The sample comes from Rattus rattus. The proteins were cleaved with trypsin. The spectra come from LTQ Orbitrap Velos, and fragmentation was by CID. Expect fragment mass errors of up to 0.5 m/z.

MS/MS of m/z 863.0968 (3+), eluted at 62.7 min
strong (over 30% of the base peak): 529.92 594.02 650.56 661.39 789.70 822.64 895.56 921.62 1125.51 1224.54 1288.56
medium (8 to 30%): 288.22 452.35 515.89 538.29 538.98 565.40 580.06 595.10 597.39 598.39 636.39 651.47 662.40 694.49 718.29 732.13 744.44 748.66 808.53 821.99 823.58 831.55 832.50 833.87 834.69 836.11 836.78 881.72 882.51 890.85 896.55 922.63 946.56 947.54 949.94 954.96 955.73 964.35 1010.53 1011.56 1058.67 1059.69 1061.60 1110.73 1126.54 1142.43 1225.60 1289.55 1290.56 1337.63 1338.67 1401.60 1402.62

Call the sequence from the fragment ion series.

The uncharged mass of the precursor at m/z 863.0968 (3+) is 2586.269 Da.

The y ions, taken from the C-terminus, build up from water plus a proton (19.018):
y2 288.22: +269.20 = possibly L/I + R
y 661.39: +373.17 = an unresolved gap
y 808.53: +147.14 = F
y 895.56: +87.03 = S
y 1010.53: +114.97 = D
y 1125.51: +114.98 = D
y 1288.56: +163.05 = Y
y 1401.60: +113.04 = L/I
MH+ exceeds the last y ion by 1185.68, corresponding to an unresolved gap

Stepping through the b ions from the N-terminus, beginning from a proton (1.007):
b1 452.35: +451.34 = F with the terminal +304.21
b2 565.40: +113.05 = L/I
b3 694.49: +129.09 = E
b4 822.64: +128.15 = Q
b5 921.62: +98.98 = V
b6 1058.67: +137.05 = H

Given the precursor mass, the b ion at 1058.67 and the y ion at 1401.60 break bonds that are 128.01 apart: Q

Result: [iTRAQ8plex]-FLEQVHQLYDDSF(373.17 Da)(269.20 Da), incomplete where a mass is shown. I and L are not distinguished.

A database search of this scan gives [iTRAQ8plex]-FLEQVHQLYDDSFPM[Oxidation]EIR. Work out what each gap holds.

Gap 373.17 -> PM[Oxidation]E (373.131)
Gap 269.20 -> IR (269.185)
Calculated mass 2586.273 Da; observed 2586.269 Da.

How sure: 99%
Peak assignments:
y2	288.22
y5	661.39
y6	808.53
y7	895.56
y8	1010.53
y9	1125.51
y10	1288.56
y11	1401.60
y13++	833.87
b1	452.35
b2	565.40
b3	694.49
b4	822.64
b5	921.62
b6	1058.67
b6++	529.92
b7++	594.02
b8++	650.56
b9++	732.13
b10++	789.70
b12++	890.85
b13++	964.35
b12-H2O++	881.72
y5 M+1	662.40
b4 M+1	823.58
y7 M+1	896.55
b5 M+1	922.63
y8 M+1	1011.56
b6 M+1	1059.69
y9 M+1	1126.54
y10 M+1	1289.55
y11 M+1	1402.62